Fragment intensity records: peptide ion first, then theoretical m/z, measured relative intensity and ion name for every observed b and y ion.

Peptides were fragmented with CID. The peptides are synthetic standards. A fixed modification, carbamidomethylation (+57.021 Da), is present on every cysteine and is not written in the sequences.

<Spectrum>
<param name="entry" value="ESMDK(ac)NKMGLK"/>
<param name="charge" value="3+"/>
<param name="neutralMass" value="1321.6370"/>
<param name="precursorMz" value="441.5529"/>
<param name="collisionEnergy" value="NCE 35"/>
<msms>
<peak mz="597.305" intensity="0.030" annotation="y10++"/>
<peak mz="588.773" intensity="0.020" annotation="b10++"/>
<peak mz="576.354" intensity="0.010" annotation="y5"/>
<peak mz="553.788" intensity="0.250" annotation="y9++"/>
<peak mz="488.268" intensity="1.000" annotation="y8++"/>
<peak mz="448.259" intensity="0.360" annotation="y4"/>
<peak mz="430.755" intensity="0.460" annotation="y7++"/>
<peak mz="374.153" intensity="0.010" annotation="b6++"/>
<peak mz="345.702" intensity="0.490" annotation="y6++"/>
<peak mz="317.218" intensity="0.280" annotation="y3"/>
<peak mz="288.681" intensity="0.110" annotation="y5++"/>
<peak mz="260.197" intensity="0.010" annotation="y2"/>
<peak mz="224.633" intensity="0.010" annotation="y4++"/>
<peak mz="147.113" intensity="0.030" annotation="y1"/>
</msms>
</Spectrum>

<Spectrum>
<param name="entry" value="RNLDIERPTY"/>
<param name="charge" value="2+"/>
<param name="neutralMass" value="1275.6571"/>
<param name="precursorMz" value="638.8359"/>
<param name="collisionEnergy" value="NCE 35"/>
<msms>
<peak mz="1120.563" intensity="0.100" annotation="y9"/>
<peak mz="1095.591" intensity="0.020" annotation="b9"/>
<peak mz="1006.520" intensity="0.050" annotation="y8"/>
<peak mz="897.490" intensity="0.040" annotation="b7"/>
<peak mz="893.436" intensity="0.060" annotation="y7"/>
<peak mz="778.409" intensity="0.890" annotation="y6"/>
<peak mz="741.389" intensity="0.230" annotation="b6"/>
<peak mz="665.325" intensity="0.040" annotation="y5"/>
<peak mz="612.346" intensity="0.100" annotation="b5"/>
<peak mz="548.299" intensity="0.180" annotation="b9++"/>
<peak mz="536.283" intensity="0.180" annotation="y4"/>
<peak mz="499.262" intensity="1.000" annotation="b4"/>
<peak mz="497.775" intensity="0.020" annotation="b8++"/>
<peak mz="449.249" intensity="0.370" annotation="b7++"/>
<peak mz="384.235" intensity="0.040" annotation="b3"/>
<peak mz="380.182" intensity="0.100" annotation="y3"/>
<peak mz="283.129" intensity="0.030" annotation="y2"/>
<peak mz="271.151" intensity="0.020" annotation="b2"/>
</msms>
</Spectrum>

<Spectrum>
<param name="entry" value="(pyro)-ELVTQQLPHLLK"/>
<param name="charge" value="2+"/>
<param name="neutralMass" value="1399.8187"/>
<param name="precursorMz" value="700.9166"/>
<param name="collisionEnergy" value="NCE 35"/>
<msms>
<peak mz="1254.720" intensity="0.180" annotation="b11"/>
<peak mz="1141.636" intensity="0.130" annotation="b10"/>
<peak mz="1077.641" intensity="0.080" annotation="y9"/>
<peak mz="1028.552" intensity="0.070" annotation="b9"/>
<peak mz="976.594" intensity="0.110" annotation="y8"/>
<peak mz="848.535" intensity="0.320" annotation="y7"/>
<peak mz="794.441" intensity="0.340" annotation="b7"/>
<peak mz="720.477" intensity="0.320" annotation="y6"/>
<peak mz="681.357" intensity="0.190" annotation="b6"/>
<peak mz="607.393" intensity="1.000" annotation="y5"/>
<peak mz="588.859" intensity="0.160" annotation="y10++"/>
<peak mz="571.322" intensity="0.020" annotation="b10++"/>
<peak mz="553.298" intensity="0.090" annotation="b5"/>
<peak mz="539.324" intensity="0.320" annotation="y9++"/>
<peak mz="510.340" intensity="0.070" annotation="y4"/>
<peak mz="488.801" intensity="0.020" annotation="y8++"/>
<peak mz="425.239" intensity="0.130" annotation="b4"/>
<peak mz="424.771" intensity="0.010" annotation="y7++"/>
<peak mz="373.281" intensity="0.060" annotation="y3"/>
<peak mz="324.192" intensity="0.060" annotation="b3"/>
<peak mz="260.197" intensity="0.050" annotation="y2"/>
</msms>
</Spectrum>

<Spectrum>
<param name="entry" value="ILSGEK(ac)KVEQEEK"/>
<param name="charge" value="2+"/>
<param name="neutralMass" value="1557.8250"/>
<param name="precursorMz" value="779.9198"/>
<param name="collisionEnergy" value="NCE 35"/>
<msms>
<peak mz="1412.727" intensity="0.120" annotation="b12"/>
<peak mz="1332.664" intensity="0.230" annotation="y11"/>
<peak mz="1283.684" intensity="0.160" annotation="b11"/>
<peak mz="1245.632" intensity="0.080" annotation="y10"/>
<peak mz="1188.611" intensity="0.040" annotation="y9"/>
<peak mz="1154.642" intensity="0.060" annotation="b10"/>
<peak mz="1059.568" intensity="0.200" annotation="y8"/>
<peak mz="1026.583" intensity="0.180" annotation="b9"/>
<peak mz="897.540" intensity="0.180" annotation="b8"/>
<peak mz="889.463" intensity="0.200" annotation="y7"/>
<peak mz="798.472" intensity="0.040" annotation="b7"/>
<peak mz="761.368" intensity="0.370" annotation="y6"/>
<peak mz="723.378" intensity="0.220" annotation="y12++"/>
<peak mz="706.867" intensity="0.020" annotation="b12++"/>
<peak mz="670.377" intensity="0.060" annotation="b6"/>
<peak mz="666.836" intensity="1.000" annotation="y11++"/>
<peak mz="662.299" intensity="0.210" annotation="y5"/>
<peak mz="642.346" intensity="0.040" annotation="b11++"/>
<peak mz="623.320" intensity="0.170" annotation="y10++"/>
<peak mz="594.809" intensity="0.010" annotation="y9++"/>
<peak mz="533.257" intensity="0.110" annotation="y4"/>
<peak mz="530.288" intensity="0.070" annotation="y8++"/>
<peak mz="500.271" intensity="0.020" annotation="b5"/>
<peak mz="405.198" intensity="0.030" annotation="y3"/>
<peak mz="314.207" intensity="0.020" annotation="b3"/>
<peak mz="276.155" intensity="0.050" annotation="y2"/>
</msms>
</Spectrum>

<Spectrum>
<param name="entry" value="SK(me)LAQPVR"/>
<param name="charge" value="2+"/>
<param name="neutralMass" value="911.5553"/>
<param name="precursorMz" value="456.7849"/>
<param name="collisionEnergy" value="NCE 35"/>
<msms>
<peak mz="738.451" intensity="0.170" annotation="b7"/>
<peak mz="683.420" intensity="1.000" annotation="y6"/>
<peak mz="639.382" intensity="0.010" annotation="b6"/>
<peak mz="570.336" intensity="0.690" annotation="y5"/>
<peak mz="542.330" intensity="0.190" annotation="b5"/>
<peak mz="499.299" intensity="0.140" annotation="y4"/>
<peak mz="414.271" intensity="0.130" annotation="b4"/>
<peak mz="413.269" intensity="0.110" annotation="y7++"/>
<peak mz="371.240" intensity="0.230" annotation="y3"/>
<peak mz="369.729" intensity="0.020" annotation="b7++"/>
<peak mz="343.234" intensity="0.210" annotation="b3"/>
<peak mz="320.195" intensity="0.040" annotation="b6++"/>
<peak mz="230.150" intensity="0.180" annotation="b2"/>
<peak mz="175.119" intensity="0.130" annotation="y1"/>
</msms>
</Spectrum>

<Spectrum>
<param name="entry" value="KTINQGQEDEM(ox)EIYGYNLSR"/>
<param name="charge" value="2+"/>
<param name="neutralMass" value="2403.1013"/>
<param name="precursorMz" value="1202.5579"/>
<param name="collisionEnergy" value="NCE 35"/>
<msms>
<peak mz="1915.838" intensity="0.111" annotation="b16"/>
<peak mz="1819.780" intensity="0.278" annotation="y15"/>
<peak mz="1762.759" intensity="0.056" annotation="y14"/>
<peak mz="1695.753" intensity="0.222" annotation="b14"/>
<peak mz="1634.700" intensity="0.167" annotation="y13"/>
<peak mz="1532.690" intensity="0.167" annotation="b13"/>
<peak mz="1505.658" intensity="0.278" annotation="y12"/>
<peak mz="1419.606" intensity="0.111" annotation="b12"/>
<peak mz="1390.631" intensity="0.556" annotation="y11"/>
<peak mz="1261.588" intensity="0.167" annotation="y10"/>
<peak mz="1143.528" intensity="0.111" annotation="b10"/>
<peak mz="1138.510" intensity="0.444" annotation="y19++"/>
<peak mz="1114.553" intensity="0.222" annotation="y9"/>
<peak mz="1015.444" intensity="0.278" annotation="b17++"/>
<peak mz="1014.485" intensity="0.778" annotation="b9"/>
<peak mz="985.510" intensity="0.389" annotation="y8"/>
<peak mz="899.458" intensity="0.167" annotation="b8"/>
<peak mz="872.426" intensity="1.000" annotation="y7"/>
<peak mz="753.332" intensity="0.056" annotation="y12++"/>
<peak mz="710.306" intensity="0.167" annotation="b12++"/>
<peak mz="709.363" intensity="0.611" annotation="y6"/>
<peak mz="652.341" intensity="0.111" annotation="y5"/>
<peak mz="489.278" intensity="0.222" annotation="y4"/>
</msms>
</Spectrum>

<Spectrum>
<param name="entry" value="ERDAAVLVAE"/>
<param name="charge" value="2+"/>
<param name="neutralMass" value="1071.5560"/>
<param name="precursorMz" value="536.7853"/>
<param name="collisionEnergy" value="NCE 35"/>
<msms>
<peak mz="925.510" intensity="0.230" annotation="b9"/>
<peak mz="854.473" intensity="1.000" annotation="b8"/>
<peak mz="755.405" intensity="0.330" annotation="b7"/>
<peak mz="642.321" intensity="0.320" annotation="b6"/>
<peak mz="543.252" intensity="0.030" annotation="b5"/>
<peak mz="530.318" intensity="0.030" annotation="y5"/>
<peak mz="472.215" intensity="0.030" annotation="b4"/>
<peak mz="463.259" intensity="0.780" annotation="b9++"/>
<peak mz="431.250" intensity="0.310" annotation="y4"/>
<peak mz="427.740" intensity="0.680" annotation="b8++"/>
<peak mz="401.178" intensity="0.010" annotation="b3"/>
<peak mz="378.206" intensity="0.070" annotation="b7++"/>
<peak mz="318.166" intensity="0.120" annotation="y3"/>
<peak mz="219.098" intensity="0.400" annotation="y2"/>
</msms>
</Spectrum>

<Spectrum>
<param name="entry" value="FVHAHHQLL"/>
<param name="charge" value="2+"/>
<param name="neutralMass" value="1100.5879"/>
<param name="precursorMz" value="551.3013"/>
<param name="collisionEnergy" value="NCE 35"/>
<msms>
<peak mz="954.527" intensity="0.010" annotation="y8"/>
<peak mz="857.417" intensity="0.110" annotation="b7"/>
<peak mz="855.458" intensity="0.070" annotation="y7"/>
<peak mz="729.358" intensity="0.150" annotation="b6"/>
<peak mz="718.399" intensity="0.100" annotation="y6"/>
<peak mz="647.362" intensity="0.090" annotation="y5"/>
<peak mz="592.299" intensity="0.060" annotation="b5"/>
<peak mz="510.303" intensity="0.100" annotation="y4"/>
<peak mz="485.754" intensity="1.000" annotation="b8++"/>
<peak mz="477.767" intensity="0.090" annotation="y8++"/>
<peak mz="455.240" intensity="0.060" annotation="b4"/>
<peak mz="429.212" intensity="0.590" annotation="b7++"/>
<peak mz="428.233" intensity="0.400" annotation="y7++"/>
<peak mz="384.203" intensity="0.090" annotation="b3"/>
<peak mz="373.245" intensity="0.090" annotation="y3"/>
<peak mz="365.183" intensity="0.020" annotation="b6++"/>
<peak mz="247.144" intensity="0.020" annotation="b2"/>
<peak mz="245.186" intensity="0.030" annotation="y2"/>
</msms>
</Spectrum>

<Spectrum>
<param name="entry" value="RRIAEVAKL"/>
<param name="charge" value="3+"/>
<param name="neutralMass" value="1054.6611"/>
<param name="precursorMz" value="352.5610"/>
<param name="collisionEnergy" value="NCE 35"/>
<msms>
<peak mz="462.791" intensity="1.000" annotation="b8++"/>
<peak mz="398.743" intensity="0.540" annotation="b7++"/>
<peak mz="363.224" intensity="0.110" annotation="b6++"/>
<peak mz="331.234" intensity="0.020" annotation="y3"/>
<peak mz="315.695" intensity="0.230" annotation="y6++"/>
<peak mz="313.690" intensity="0.090" annotation="b5++"/>
<peak mz="260.197" intensity="0.020" annotation="y2"/>
<peak mz="132.102" intensity="0.080" annotation="y1"/>
</msms>
</Spectrum>

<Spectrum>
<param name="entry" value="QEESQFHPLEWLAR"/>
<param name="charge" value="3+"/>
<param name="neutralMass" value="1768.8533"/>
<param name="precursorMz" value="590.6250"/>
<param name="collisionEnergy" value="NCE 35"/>
<msms>
<peak mz="886.369" intensity="0.090" annotation="b7"/>
<peak mz="884.499" intensity="0.500" annotation="y7"/>
<peak mz="821.405" intensity="0.050" annotation="y13++"/>
<peak mz="798.378" intensity="0.010" annotation="b13++"/>
<peak mz="787.446" intensity="0.050" annotation="y6"/>
<peak mz="762.859" intensity="0.030" annotation="b12++"/>
<peak mz="756.883" intensity="0.180" annotation="y12++"/>
<peak mz="749.310" intensity="0.050" annotation="b6"/>
<peak mz="706.318" intensity="0.010" annotation="b11++"/>
<peak mz="692.362" intensity="0.240" annotation="y11++"/>
<peak mz="674.362" intensity="0.120" annotation="y5"/>
<peak mz="648.846" intensity="0.150" annotation="y10++"/>
<peak mz="613.278" intensity="0.020" annotation="b10++"/>
<peak mz="602.242" intensity="0.020" annotation="b5"/>
<peak mz="584.817" intensity="1.000" annotation="y9++"/>
<peak mz="548.757" intensity="0.040" annotation="b9++"/>
<peak mz="545.319" intensity="0.140" annotation="y4"/>
<peak mz="511.283" intensity="0.240" annotation="y8++"/>
<peak mz="492.215" intensity="0.020" annotation="b8++"/>
<peak mz="474.183" intensity="0.020" annotation="b4"/>
<peak mz="443.688" intensity="0.140" annotation="b7++"/>
<peak mz="442.753" intensity="0.270" annotation="y7++"/>
<peak mz="387.151" intensity="0.010" annotation="b3"/>
<peak mz="359.240" intensity="0.040" annotation="y3"/>
<peak mz="337.685" intensity="0.010" annotation="y5++"/>
<peak mz="273.163" intensity="0.020" annotation="y4++"/>
<peak mz="258.108" intensity="0.020" annotation="b2"/>
<peak mz="246.156" intensity="0.030" annotation="y2"/>
<peak mz="175.119" intensity="0.010" annotation="y1"/>
</msms>
</Spectrum>

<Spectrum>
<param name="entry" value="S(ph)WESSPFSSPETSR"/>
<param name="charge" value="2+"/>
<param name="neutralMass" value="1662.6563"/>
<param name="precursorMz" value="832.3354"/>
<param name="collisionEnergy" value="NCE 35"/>
<msms>
<peak mz="1489.552" intensity="0.020" annotation="b13"/>
<peak mz="1310.586" intensity="0.060" annotation="y12"/>
<peak mz="1301.472" intensity="0.030" annotation="b11"/>
<peak mz="1181.543" intensity="0.310" annotation="y11"/>
<peak mz="1094.511" intensity="0.250" annotation="y10"/>
<peak mz="1075.377" intensity="0.050" annotation="b9"/>
<peak mz="1007.479" intensity="1.000" annotation="y9"/>
<peak mz="988.345" intensity="0.030" annotation="b8"/>
<peak mz="910.427" intensity="0.030" annotation="y8"/>
<peak mz="901.313" intensity="0.030" annotation="b7"/>
<peak mz="763.358" intensity="0.280" annotation="y7"/>
<peak mz="748.836" intensity="0.030" annotation="y13++"/>
<peak mz="676.326" intensity="0.290" annotation="y6"/>
<peak mz="657.192" intensity="0.060" annotation="b5"/>
<peak mz="655.797" intensity="0.050" annotation="y12++"/>
<peak mz="591.275" intensity="0.030" annotation="y11++"/>
<peak mz="589.294" intensity="0.510" annotation="y5"/>
<peak mz="570.160" intensity="0.070" annotation="b4"/>
<peak mz="547.759" intensity="0.020" annotation="y10++"/>
<peak mz="504.243" intensity="0.020" annotation="y9++"/>
<peak mz="492.241" intensity="0.010" annotation="y4"/>
<peak mz="483.128" intensity="0.320" annotation="b3"/>
<peak mz="382.183" intensity="0.020" annotation="y7++"/>
<peak mz="363.199" intensity="0.030" annotation="y3"/>
<peak mz="354.085" intensity="0.190" annotation="b2"/>
<peak mz="262.151" intensity="0.020" annotation="y2"/>
</msms>
</Spectrum>

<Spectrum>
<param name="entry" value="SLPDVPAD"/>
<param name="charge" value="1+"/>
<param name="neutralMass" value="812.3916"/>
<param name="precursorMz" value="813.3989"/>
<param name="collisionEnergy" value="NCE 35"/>
<msms>
<peak mz="680.361" intensity="0.070" annotation="b7"/>
<peak mz="613.283" intensity="0.830" annotation="y6"/>
<peak mz="609.324" intensity="0.020" annotation="b6"/>
<peak mz="512.271" intensity="1.000" annotation="b5"/>
<peak mz="413.203" intensity="0.030" annotation="b4"/>
<peak mz="401.203" intensity="0.020" annotation="y4"/>
<peak mz="302.135" intensity="0.290" annotation="y3"/>
</msms>
</Spectrum>